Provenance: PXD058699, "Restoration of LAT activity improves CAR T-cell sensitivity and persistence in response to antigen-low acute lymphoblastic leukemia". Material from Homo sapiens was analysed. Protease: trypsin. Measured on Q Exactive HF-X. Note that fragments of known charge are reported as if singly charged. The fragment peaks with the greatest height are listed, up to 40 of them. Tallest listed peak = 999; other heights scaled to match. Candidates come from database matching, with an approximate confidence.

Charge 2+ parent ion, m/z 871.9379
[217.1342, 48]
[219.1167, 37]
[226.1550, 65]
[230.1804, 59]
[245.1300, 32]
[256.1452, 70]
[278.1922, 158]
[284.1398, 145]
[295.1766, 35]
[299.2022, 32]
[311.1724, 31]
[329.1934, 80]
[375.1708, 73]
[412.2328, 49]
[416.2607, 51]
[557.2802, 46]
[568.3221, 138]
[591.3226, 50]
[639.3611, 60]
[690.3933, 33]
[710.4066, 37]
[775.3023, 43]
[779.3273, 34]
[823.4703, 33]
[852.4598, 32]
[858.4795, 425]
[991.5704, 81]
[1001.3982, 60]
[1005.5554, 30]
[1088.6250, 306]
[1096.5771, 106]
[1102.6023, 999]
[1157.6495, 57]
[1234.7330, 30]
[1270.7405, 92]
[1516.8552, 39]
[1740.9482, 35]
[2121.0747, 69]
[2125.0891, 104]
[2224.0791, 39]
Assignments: 219.12 -> a2+; 311.17 -> b3-CH4SO+; 329.19 -> y3+; 375.17 -> b3+; 557.28 -> b5-H3PO4+; 568.32 -> y6+; 639.36 -> y7+; 710.41 -> y8+; 823.47 -> y9+; 991.57 -> y11+; 1088.63 -> y12+; 1157.65 -> y13-H3PO4+; 1270.74 -> y14-H3PO4+
Putative IDs:
- M(ox)VQLS(ph)PPALAAPAAPGR (high)
Modified residues: oxidation on M1 and phosphorylation on S5
Precursor mass error: +1.5 ppm
Intensity explained: 27%
Source protein: T-cell acute lymphocytic leukemia protein 1 (TAL1, P17542)
Species: Homo sapiens
Measured neutral mass: 1741.861 Da